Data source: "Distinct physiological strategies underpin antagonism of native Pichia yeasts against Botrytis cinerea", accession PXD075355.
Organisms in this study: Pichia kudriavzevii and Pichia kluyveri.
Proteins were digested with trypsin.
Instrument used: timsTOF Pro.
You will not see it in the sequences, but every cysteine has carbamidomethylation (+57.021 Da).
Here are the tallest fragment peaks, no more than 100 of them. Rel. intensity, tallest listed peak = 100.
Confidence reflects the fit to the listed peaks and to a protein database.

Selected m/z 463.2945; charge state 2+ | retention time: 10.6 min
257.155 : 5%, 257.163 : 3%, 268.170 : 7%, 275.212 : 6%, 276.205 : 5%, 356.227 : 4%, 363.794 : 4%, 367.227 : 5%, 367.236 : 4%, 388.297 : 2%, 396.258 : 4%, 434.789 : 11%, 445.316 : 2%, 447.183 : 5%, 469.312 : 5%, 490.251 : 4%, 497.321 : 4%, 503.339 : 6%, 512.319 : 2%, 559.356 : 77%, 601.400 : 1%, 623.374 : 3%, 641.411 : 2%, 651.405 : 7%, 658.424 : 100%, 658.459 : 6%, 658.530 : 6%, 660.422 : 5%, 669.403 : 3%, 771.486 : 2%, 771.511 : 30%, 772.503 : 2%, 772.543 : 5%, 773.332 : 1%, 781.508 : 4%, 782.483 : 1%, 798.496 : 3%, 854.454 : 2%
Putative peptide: GPIVGGGIKK
Match confidence: confident, 99%
PTMs: none; Molecular formula: C42H76N12O11; Monoisotopic mass: 924.5757 Da; Explained intensity: 69%; Species: Pichia kluyveri
Peak identities: y2 (275.212), y3 (388.297), y4 (445.316), y6 (559.356), y7 (658.424), y8 (771.511), y9(2+) (434.789), b3 (268.170), b4 (367.236), y7-17 (641.411)